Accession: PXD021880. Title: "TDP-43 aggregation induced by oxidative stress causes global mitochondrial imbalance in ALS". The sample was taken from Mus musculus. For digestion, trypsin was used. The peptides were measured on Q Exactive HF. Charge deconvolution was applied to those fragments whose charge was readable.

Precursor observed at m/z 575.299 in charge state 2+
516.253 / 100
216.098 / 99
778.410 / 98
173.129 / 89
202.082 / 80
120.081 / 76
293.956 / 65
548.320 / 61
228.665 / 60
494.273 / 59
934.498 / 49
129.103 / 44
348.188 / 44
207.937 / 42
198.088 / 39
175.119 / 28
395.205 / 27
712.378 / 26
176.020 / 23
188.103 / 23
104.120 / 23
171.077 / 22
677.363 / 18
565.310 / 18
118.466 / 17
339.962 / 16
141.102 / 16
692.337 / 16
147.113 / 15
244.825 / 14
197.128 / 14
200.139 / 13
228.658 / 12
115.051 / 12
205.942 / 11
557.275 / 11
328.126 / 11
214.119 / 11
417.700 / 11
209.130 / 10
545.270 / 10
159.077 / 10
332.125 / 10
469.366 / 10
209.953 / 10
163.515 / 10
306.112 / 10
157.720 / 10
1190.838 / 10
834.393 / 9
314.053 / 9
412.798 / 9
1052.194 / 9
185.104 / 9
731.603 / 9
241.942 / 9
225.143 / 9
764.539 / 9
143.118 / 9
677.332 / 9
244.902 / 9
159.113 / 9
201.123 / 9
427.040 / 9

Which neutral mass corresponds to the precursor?
1148.583 Da. Working: subtract the proton mass 1.00728 from the m/z, then multiply by 2.

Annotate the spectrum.
  175.119 y1 +R
  548.320 y4 +PLY
  677.363 y5 +E
  778.410 y6 +T
  934.498 y8 +GV
  216.098 b2 +NT
  198.088 b2-H2O
  188.103 a2

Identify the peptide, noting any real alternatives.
{"NTGVTEPLYR": "99%"}

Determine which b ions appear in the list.
b2.